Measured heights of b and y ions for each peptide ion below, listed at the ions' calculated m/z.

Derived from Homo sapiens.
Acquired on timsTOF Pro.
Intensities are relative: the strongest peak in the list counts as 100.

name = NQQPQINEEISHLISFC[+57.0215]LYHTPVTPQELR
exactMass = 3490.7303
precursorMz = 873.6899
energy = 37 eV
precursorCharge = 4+
# m/z	rel_int	label
243.109	100	b2
288.203	66	y2
371.167	55	b3
417.246	26	y3
470.267	69	y8++
589.320	28	y10++
596.279	7	b5
642.357	34	y5
670.852	28	y11++
709.363	13	b6
709.837	44	b12++
727.394	14	y12++
743.405	24	y6
807.409	22	y13++
823.406	26	b7
866.437	34	b15++
880.943	31	y14++
924.459	30	y15++
939.526	32	y8
981.001	30	y16++
1037.543	40	y17++
1040.573	22	y9
1081.491	14	b9
1106.073	14	y18++
1149.589	27	y19++
1270.652	19	y21++
1392.195	16	y23++

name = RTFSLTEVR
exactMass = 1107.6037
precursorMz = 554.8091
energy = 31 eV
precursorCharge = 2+
# m/z	rel_int	label
258.156	30	b2
274.187	21	y2
405.224	23	b3
492.257	22	b4
504.278	13	y4
605.341	44	b5
617.362	38	y5
704.394	45	y6
706.388	23	b6
835.431	100	b7
851.462	26	y7
934.499	12	b8
952.510	35	y8

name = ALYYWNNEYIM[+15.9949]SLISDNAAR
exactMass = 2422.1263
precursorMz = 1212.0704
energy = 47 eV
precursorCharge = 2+
# m/z	rel_int	label
511.255	59	b4
546.263	27	y5
633.295	100	y6
697.334	78	b5
746.379	68	y7
811.377	70	b6
859.463	60	y8
925.420	27	b7
946.495	51	y9
1054.463	45	b8
1093.531	62	y10
1206.615	54	y11
1330.610	14	b10
1564.678	11	b12